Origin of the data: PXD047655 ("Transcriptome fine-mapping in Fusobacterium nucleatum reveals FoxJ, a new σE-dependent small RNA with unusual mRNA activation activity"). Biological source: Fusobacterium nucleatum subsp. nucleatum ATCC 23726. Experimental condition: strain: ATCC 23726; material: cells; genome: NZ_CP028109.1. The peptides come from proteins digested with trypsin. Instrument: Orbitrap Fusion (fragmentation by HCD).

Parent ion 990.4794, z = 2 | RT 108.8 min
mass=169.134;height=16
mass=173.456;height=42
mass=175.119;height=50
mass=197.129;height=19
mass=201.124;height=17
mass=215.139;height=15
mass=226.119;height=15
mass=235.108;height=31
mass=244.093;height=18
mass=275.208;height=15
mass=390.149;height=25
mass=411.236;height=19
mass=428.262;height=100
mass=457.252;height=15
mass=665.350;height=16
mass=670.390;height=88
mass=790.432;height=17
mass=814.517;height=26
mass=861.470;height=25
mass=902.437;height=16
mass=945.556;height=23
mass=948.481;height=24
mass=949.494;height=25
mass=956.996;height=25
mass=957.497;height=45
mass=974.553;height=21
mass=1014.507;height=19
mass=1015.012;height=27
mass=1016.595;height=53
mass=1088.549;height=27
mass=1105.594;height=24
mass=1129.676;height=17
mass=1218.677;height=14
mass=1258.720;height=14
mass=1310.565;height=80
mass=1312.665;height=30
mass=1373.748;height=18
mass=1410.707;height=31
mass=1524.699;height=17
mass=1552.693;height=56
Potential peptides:
  (pyro)-QMFFNPQRYDLEPVGR (confidence 0.90)
Mods: cyclisation to pyroglutamate on the N-terminus | Bonds covered: 6 of 15 | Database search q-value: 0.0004 | From protein: DNA-directed RNA polymerase subunit beta (rpoB, Q8RHI6) | Residues: 343-358 | Species: Fusobacterium nucleatum | Neutral mass: 1978.944 Da
What each peak is: 428.26: y4, 670.39: y6, 1310.57: b10, 1552.69: b12, 175.12: y1, 1312.67: y11-NH3, 390.15: b3, 948.48: y8, 411.24: y4-NH3, 197.13: int(PV), 1524.70: a12, 665.35: y11++, 169.13: int(PV-CO), 226.12: int(PQ)
Likely also present: DFNETDEIAMGIEIVKR/2 at m/z 990.49, with 814.52: y7, 945.56: y8, 1016.60: y9, 1129.68: y10, 1258.72: y11, 1373.75: y12